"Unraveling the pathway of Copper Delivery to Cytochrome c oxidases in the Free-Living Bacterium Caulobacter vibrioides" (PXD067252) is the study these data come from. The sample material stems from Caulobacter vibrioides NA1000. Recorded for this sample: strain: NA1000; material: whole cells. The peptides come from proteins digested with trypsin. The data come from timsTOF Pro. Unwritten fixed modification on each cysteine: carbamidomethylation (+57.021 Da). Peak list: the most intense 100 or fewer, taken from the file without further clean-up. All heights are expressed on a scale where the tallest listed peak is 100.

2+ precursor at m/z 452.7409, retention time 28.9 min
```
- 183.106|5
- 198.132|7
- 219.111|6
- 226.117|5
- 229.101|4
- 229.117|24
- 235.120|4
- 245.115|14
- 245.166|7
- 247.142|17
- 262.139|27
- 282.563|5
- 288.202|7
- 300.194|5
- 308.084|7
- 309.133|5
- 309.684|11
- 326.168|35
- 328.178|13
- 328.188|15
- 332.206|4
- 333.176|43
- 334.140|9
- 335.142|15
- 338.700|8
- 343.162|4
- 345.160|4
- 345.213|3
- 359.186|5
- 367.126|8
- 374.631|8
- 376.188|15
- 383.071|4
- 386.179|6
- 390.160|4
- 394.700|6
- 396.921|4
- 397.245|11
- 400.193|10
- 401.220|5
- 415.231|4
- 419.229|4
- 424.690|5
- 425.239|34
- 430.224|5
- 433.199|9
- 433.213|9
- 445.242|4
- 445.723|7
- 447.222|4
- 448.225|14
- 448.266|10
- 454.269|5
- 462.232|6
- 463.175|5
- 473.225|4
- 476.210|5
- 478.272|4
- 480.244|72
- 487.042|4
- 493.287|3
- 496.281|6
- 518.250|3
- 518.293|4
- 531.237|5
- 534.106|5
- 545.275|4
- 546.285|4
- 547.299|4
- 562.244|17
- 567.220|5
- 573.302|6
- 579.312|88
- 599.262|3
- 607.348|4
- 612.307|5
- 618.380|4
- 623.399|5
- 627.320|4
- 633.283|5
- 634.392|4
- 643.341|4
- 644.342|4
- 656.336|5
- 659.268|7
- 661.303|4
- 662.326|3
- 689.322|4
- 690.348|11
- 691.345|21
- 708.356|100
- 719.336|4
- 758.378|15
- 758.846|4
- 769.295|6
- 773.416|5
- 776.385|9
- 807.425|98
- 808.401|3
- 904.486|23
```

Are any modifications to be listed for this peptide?
Negative.

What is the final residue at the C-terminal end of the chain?
K = lysine.

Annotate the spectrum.
262.139 is y2, 333.176 is y3, 480.244 is y4, 579.312 is y5, 708.356 is y6, 807.425 is y7, 326.168 is b3, 425.239 is b4, 643.341 is b6, 758.378 is b7, 245.115 is y2-NH3, 462.232 is y4-H2O, 690.348 is y6-H2O, 397.245 is a4, 219.111 is internal FA, 229.117 is internal VE, 247.142 is internal VF, 328.188 is internal VEV, 334.140 is internal FAD, 376.188 is internal EVF, 447.222 is internal EVFA

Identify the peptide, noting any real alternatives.
PVEVFADK, probability 0.99

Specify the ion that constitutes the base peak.
At m/z 708.356: y6, corresponding to the last 6 residues (EVFADK), charge 1+.